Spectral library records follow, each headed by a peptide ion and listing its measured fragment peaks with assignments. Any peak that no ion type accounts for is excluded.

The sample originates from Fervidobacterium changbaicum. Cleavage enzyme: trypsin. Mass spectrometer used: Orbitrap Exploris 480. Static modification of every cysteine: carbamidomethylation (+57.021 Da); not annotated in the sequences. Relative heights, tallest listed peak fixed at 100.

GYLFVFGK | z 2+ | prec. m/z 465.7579
120.081	30	F immonium
129.103	20	y1-H2O
130.086	6	y1-NH3
136.076	59	Y immonium
147.113	14	y1
193.098	100	a2
204.135	32	y2
219.150	10	FV-CO internal
221.093	27	b2
233.166	12	LF-CO internal
247.145	12	FV internal
261.160	20	LF internal
334.176	5	b3
351.208	43	y3
360.230	8	LFV internal
450.272	20	y4
597.341	27	y5
710.424	25	y6
How sure: confident, 99%

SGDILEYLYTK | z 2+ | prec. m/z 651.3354
129.102	24	y1-H2O
130.086	8	y1-NH3
136.076	23	Y immonium
145.061	29	b2
147.113	20	y1
199.181	8	IL-CO internal
201.123	33	DI-CO internal
215.138	6	LE-CO internal
227.175	4	IL internal
229.119	8	DI internal
237.125	5	YT-CO internal
243.134	10	LE internal
248.160	22	y2
260.088	100	b3
265.118	5	YT internal
277.155	10	YL internal
293.114	9	EY internal
345.177	21	a4
355.161	4	b4-H2O
373.171	16	b4
406.197	25	LEY internal
411.224	31	y3
519.278	4	ILEY internal
524.308	10	y4
687.373	20	y5
798.401	10	y6-H2O
816.408	34	y6
929.495	47	y7
1042.578	6	y8
How sure: confident, 99%

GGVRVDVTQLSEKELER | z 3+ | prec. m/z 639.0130
175.119	29	y1
177.102	20	b4-NH3 2+
230.114	10	TQ internal
329.181	6	y5-NH3 2+
337.693	12	y5 2+
383.712	8	b8-H2O 2+
392.719	16	b8 2+
393.213	8	y6-H2O 2+
417.245	16	y3
445.734	16	y7 2+
447.744	13	b9-H2O 2+
502.274	11	y8 2+
546.291	30	y4
584.318	31	b6
633.008	9	precursor-H2O 3+
633.341	25	precursor-NH3 3+
674.382	35	y5
683.384	42	b7
766.420	23	b8-H2O
784.435	34	b8
803.426	30	y6
842.941	6	y14-NH3 2+
872.448	9	y7-H2O
890.457	100	y7
912.491	62	b9
1003.543	38	y8
1025.574	12	b10
1131.602	10	y9
How sure: confident, 99%